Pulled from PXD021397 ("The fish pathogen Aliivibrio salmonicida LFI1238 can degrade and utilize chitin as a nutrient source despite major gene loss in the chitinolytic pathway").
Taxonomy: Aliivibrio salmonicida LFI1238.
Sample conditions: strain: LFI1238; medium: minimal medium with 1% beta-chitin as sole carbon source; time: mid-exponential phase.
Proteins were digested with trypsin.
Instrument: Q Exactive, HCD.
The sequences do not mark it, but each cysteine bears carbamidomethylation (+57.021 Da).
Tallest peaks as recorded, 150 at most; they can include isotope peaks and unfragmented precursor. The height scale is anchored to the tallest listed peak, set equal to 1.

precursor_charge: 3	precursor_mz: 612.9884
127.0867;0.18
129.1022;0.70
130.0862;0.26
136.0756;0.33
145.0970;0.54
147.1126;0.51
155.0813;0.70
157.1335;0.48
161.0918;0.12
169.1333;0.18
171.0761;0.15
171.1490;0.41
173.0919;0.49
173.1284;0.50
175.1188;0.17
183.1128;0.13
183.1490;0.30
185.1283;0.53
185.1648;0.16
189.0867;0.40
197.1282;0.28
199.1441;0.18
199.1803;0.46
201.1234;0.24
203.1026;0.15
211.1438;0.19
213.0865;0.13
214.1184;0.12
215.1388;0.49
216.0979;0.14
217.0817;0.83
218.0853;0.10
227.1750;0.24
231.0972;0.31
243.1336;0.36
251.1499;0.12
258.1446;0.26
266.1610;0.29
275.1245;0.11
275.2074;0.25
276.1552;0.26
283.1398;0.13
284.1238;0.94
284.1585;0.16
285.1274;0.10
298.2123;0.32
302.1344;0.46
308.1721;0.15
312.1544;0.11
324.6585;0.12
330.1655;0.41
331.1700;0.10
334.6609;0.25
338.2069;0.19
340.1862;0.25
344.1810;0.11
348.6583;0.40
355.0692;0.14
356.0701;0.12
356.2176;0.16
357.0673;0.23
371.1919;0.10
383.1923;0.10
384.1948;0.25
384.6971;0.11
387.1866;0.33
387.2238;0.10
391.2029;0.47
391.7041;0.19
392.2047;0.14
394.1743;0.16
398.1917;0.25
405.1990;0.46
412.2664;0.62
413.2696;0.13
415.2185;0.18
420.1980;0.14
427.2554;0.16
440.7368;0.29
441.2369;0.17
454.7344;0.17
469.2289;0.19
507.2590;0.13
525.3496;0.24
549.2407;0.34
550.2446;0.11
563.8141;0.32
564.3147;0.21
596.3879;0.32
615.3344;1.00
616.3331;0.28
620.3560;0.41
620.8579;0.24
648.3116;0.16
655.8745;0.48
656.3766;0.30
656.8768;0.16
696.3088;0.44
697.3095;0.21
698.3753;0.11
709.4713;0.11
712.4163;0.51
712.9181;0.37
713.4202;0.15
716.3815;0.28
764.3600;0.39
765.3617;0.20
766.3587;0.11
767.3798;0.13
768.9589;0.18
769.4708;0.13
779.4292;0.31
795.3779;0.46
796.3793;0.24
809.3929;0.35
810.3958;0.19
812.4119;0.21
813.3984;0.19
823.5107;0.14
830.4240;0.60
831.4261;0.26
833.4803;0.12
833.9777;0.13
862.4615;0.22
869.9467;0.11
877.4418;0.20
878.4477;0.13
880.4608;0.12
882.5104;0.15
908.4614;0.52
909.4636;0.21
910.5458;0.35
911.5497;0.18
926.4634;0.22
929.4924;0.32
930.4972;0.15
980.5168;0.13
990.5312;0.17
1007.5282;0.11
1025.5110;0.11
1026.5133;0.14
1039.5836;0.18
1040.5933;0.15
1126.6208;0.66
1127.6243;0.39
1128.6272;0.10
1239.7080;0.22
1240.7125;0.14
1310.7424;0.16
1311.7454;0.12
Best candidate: VPGQHEFIVNTPIEEK
Confidence in the match: almost certain
Modifications: none; Molecular formula: C83H129N21O26; Precursor error: +0.9 ppm; Explained intensity: 29%; Bonds covered: 10 of 15; Source protein: Peptidoglycan-binding protein CsiV (VSAL_II0697, B6ERW7); Residues: 200-215; Organism: Aliivibrio salmonicida
Peak identities: 129.1022 y1-H2O, 130.0862 y1-NH3, 147.1126 y1, 169.1333 a2, 197.1282 b2, 203.1026 y3++, 258.1446 y2-H2O, 276.1552 y2, 283.1398 int PGQ, 308.1721 y5++, 324.6585 b6++, 340.1862 int PIE, 387.1866 y3-H2O, 398.1917 b7++, 405.1990 y3, 420.1980 int PGQH, 441.2369 int TPIE, 454.7344 b8++, 469.2289 int PIEE, 549.2407 int PGQHE, 550.2446 int PGQHE isotope, 615.3344 y5, 616.3331 y5 isotope, 648.3116 b6, 696.3088 int PGQHEF, 697.3095 int PGQHEF isotope, 698.3753 y6-H2O, 716.3815 y6, 767.3798 a7, 795.3779 b7, 796.3793 b7 isotope, 812.4119 y7-H2O, 813.3984 y7-NH3, 830.4240 y7, 831.4261 y7 isotope, 880.4608 a8, 908.4614 b8, 909.4636 b8 isotope, 929.4924 y8, 930.4972 y8 isotope, 1007.5282 b9
Looks chimeric with: ATEILALSESNLAIHKK (3+), giving 173.0919 b2, 275.2074 y2, 302.1344 b3, 412.2664 y3, 415.2185 b4, 525.3496 y4, 596.3879 y5, 709.4713 y6, 823.5107 y7, 910.5458 y8, 1039.5836 y9, 1126.6208 y10, 1239.7080 y11, 1310.7424 y12